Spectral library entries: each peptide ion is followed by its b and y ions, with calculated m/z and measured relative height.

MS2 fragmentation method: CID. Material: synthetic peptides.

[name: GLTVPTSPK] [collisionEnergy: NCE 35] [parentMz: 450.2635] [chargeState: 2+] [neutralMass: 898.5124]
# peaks
* 147.113	7 (y(1))
* 171.113	14 (b(2))
* 244.166	3 (y(2))
* 265.153	3 (y(5)^2)
* 272.160	15 (b(3))
* 331.198	3 (y(3))
* 365.211	20 (y(7)^2)
* 371.229	38 (b(4))
* 432.245	8 (y(4))
* 468.282	2 (b(5))
* 529.298	100 (y(5))
* 569.329	2 (b(6))
* 628.366	23 (y(6))
* 656.361	2 (b(7))
* 729.414	65 (y(7))
* 753.414	23 (b(8))

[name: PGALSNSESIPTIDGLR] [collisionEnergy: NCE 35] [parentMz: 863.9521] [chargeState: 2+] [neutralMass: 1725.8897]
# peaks
* 339.203	3 (b(4))
* 345.224	13 (y(3))
* 426.235	3 (b(5))
* 442.764	1 (y(8)^2)
* 460.251	5 (y(4))
* 540.278	3 (b(6))
* 573.336	3 (y(5))
* 627.310	2 (b(7))
* 674.383	3 (y(6))
* 694.854	2 (y(13)^2)
* 751.396	3 (y(14)^2)
* 756.352	8 (b(8))
* 771.436	100 (y(7))
* 786.915	2 (y(15)^2)
* 815.426	3 (y(16)^2)
* 843.384	8 (b(9))
* 884.520	9 (y(8))
* 956.468	17 (b(10))
* 971.552	19 (y(9))
* 1053.521	1 (b(11))
* 1100.595	10 (y(10))
* 1154.569	2 (b(12))
* 1187.627	13 (y(11))
* 1267.653	3 (b(13))
* 1301.670	8 (y(12))
* 1382.680	7 (b(14))
* 1388.702	13 (y(13))
* 1501.786	2 (y(14))
* 1552.785	1 (b(16))

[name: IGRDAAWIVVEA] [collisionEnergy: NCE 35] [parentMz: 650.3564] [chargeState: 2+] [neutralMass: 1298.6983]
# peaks
* 219.098	8 (y(2))
* 318.166	21 (y(3))
* 327.214	4 (b(3))
* 417.234	12 (y(4))
* 442.241	25 (b(4))
* 491.777	83 (b(9)^2)
* 513.278	8 (b(5))
* 530.318	17 (y(5))
* 541.311	92 (b(10)^2)
* 565.304	8 (y(10)^2)
* 584.315	38 (b(6))
* 593.814	62 (y(11)^2)
* 605.833	100 (b(11)^2)
* 716.398	4 (y(6))
* 770.394	29 (b(7))
* 787.435	4 (y(7))
* 883.478	62 (b(8))
* 982.547	71 (b(9))
* 1081.615	62 (b(10))

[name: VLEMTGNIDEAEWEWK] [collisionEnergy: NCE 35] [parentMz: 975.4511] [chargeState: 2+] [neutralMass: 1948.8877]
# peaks
* 333.192	16 (y(2))
* 342.202	8 (b(3))
* 462.235	15 (y(3))
* 473.243	4 (b(4))
* 546.735	2 (y(8)^2)
* 574.291	6 (b(5))
* 631.312	4 (b(6))
* 648.314	47 (y(4))
* 739.333	4 (y(12)^2)
* 745.355	6 (b(7))
* 777.357	28 (y(5))
* 804.854	13 (y(13)^2)
* 848.394	30 (y(6))
* 858.439	27 (b(8))
* 869.375	24 (y(14)^2)
* 925.917	7 (y(15)^2)
* 1092.463	100 (y(8))
* 1102.509	9 (b(10))
* 1173.546	10 (b(11))
* 1205.547	28 (y(9))
* 1302.588	19 (b(12))
* 1319.590	21 (y(10))
* 1376.612	54 (y(11))
* 1477.659	31 (y(12))
* 1488.667	9 (b(13))
* 1608.700	9 (y(13))
* 1617.710	9 (b(14))
* 1737.742	4 (y(14))
* 1803.789	4 (b(15))

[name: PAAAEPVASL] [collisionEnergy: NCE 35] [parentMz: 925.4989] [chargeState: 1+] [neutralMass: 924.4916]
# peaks
* 290.171	2 (y(3))
* 311.171	7 (b(4))
* 440.214	52 (b(5))
* 486.292	93 (y(5))
* 537.267	11 (b(6))
* 615.335	8 (y(6))
* 636.335	41 (b(7))
* 686.372	4 (y(7))
* 707.372	100 (b(8))
* 757.409	6 (y(8))
* 794.404	85 (b(9))
* 828.446	2 (y(9))

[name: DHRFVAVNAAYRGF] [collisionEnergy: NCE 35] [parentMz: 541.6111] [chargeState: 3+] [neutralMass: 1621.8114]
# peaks
* 205.101	2 (b(3)^2)
* 223.108	2 (y(2))
* 253.093	4 (b(2))
* 278.635	2 (b(4)^2)
* 307.158	2 (y(5)^2)
* 328.169	18 (b(5)^2)
* 342.677	4 (y(6)^2)
* 363.688	45 (b(6)^2)
* 379.209	9 (y(3))
* 399.698	33 (y(7)^2)
* 409.194	2 (b(3))
* 413.222	66 (b(7)^2)
* 449.233	10 (y(8)^2)
* 470.243	66 (b(8)^2)
* 484.751	6 (y(9)^2)
* 505.762	100 (b(9)^2)
* 542.272	2 (y(4))
* 556.263	2 (b(4))
* 613.309	87 (y(5))
* 622.812	5 (b(11)^2)
* 655.331	11 (b(5))
* 684.346	43 (y(6))
* 685.870	28 (y(12)^2)
* 700.863	8 (b(12)^2)
* 726.368	29 (b(6))
* 729.373	6 (b(13)^2)
* 798.389	52 (y(7))
* 825.437	28 (b(7))
* 897.458	5 (y(8))
* 939.480	3 (b(8))
* 968.495	4 (y(9))
* 1010.517	1 (b(9))

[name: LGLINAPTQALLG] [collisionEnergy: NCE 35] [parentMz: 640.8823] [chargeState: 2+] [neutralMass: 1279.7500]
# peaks
* 189.123	10 (y(2))
* 397.281	10 (b(4))
* 511.324	10 (b(5))
* 582.361	33 (b(6))
* 602.351	10 (y(6))
* 699.404	33 (y(7))
* 770.441	14 (y(8))
* 884.484	14 (y(9))
* 908.520	5 (b(9))
* 979.557	24 (b(10))
* 1092.641	100 (b(11))

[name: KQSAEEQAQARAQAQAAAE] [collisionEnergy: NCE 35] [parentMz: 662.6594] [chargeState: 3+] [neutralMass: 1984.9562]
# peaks
* 219.098	7 (y(2))
* 290.135	2 (y(3))
* 361.172	3 (y(4))
* 489.230	2 (y(5))
* 560.267	4 (y(6))
* 614.307	75 (b(11)^2)
* 649.826	3 (b(12)^2)
* 713.855	11 (b(13)^2)
* 749.374	8 (b(14)^2)
* 759.363	2 (y(8))
* 813.403	22 (b(15)^2)
* 848.922	27 (b(16)^2)
* 884.440	100 (b(17)^2)
* 919.959	76 (b(18)^2)
* 929.438	10 (y(18)^2)